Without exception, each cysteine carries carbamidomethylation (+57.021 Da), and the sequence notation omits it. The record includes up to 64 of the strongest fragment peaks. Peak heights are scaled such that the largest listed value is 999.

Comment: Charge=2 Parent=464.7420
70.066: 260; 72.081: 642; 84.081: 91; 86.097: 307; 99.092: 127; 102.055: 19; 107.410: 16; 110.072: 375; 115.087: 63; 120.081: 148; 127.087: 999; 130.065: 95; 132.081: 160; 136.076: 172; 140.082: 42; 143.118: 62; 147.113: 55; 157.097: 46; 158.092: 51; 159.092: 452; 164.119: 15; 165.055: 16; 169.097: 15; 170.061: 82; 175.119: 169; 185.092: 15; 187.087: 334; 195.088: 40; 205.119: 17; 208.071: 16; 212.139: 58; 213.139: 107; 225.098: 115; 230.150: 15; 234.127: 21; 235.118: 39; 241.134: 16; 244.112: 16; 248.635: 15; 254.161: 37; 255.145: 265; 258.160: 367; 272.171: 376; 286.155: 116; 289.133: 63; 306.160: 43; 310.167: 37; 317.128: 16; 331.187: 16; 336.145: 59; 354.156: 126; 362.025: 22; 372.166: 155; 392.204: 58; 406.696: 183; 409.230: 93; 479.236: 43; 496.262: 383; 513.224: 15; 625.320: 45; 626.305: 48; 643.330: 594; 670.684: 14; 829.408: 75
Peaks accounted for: 175.119 [y1]; 272.171 [y2]; 409.230 [y3]; 496.262 [y4]; 248.635 [y4^2+]; 643.330 [y5]; 829.408 [y6]; 286.155 [b2]; 158.092 [y1-NH3]; 254.161 [y2-H2O]; 255.145 [y2-NH3]; 392.204 [y3-NH3]; 479.236 [y4-NH3]; 625.320 [y5-H2O]; 626.305 [y5-NH3]; 406.696 [y6-NH3^2+]; 258.160 [a2]; 225.098 [internal-SH]; 235.118 [internal-HP]; 354.156 [internal-FSH-H2O]; 372.166 [internal-FSH]; 70.066 [imm P]; 72.081 [imm V]; 110.072 [imm H]; 120.081 [imm F]; 159.092 [imm W]
Suggested sequence: VWFSHPR [secure]
Modifications: none; Formula: C45H61N13O9; Precursor mass error: -2.2 ppm; Matched intensity: 61%; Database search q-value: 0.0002; Observed mass: 927.469 Da; Termini: one end was not made by the enzyme; Residues whose order the peaks leave open: none

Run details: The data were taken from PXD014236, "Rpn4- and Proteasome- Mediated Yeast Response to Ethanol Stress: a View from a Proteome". Origin (species): Saccharomyces cerevisiae. Cells lysed by sonication in ProteaseMAX, reduced, alkylated, trypsin digested, desalted on Oasis HLB. Nano LC C18 (120 min gradient) on Q Exactive HF, DDA top 15. Experimental condition: medium: YPD. Peptides were produced with trypsin as the protease. MS/MS acquired on Q Exactive HF.